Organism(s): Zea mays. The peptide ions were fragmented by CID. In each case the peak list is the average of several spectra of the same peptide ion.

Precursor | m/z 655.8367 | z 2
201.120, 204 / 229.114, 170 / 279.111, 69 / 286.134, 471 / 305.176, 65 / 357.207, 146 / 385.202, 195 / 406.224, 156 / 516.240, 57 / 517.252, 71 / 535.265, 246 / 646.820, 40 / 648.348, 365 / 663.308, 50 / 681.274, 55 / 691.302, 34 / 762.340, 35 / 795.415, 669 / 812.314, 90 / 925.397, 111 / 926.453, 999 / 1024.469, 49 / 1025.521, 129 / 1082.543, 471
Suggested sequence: DLGVMFIETSAK - secure
Bonds covered: 8 of 11; Stretches of unproven order: D1-L2, S10-K12
Interpreted peaks: 201.120 -> a2+, 229.114 -> b2+, 279.111 -> int MF, 286.134 -> b3+, 305.176 -> y3+, 357.207 -> a4+, 385.202 -> b4+, 406.224 -> y4+, 516.240 -> b5+, 517.252 -> y5-H2O+, 535.265 -> y5+, 646.820 -> precursor-H2O++, 648.348 -> y6+, 663.308 -> b6+, 795.415 -> y7+, 926.453 -> y8+, 1025.521 -> y9+, 1082.543 -> y10+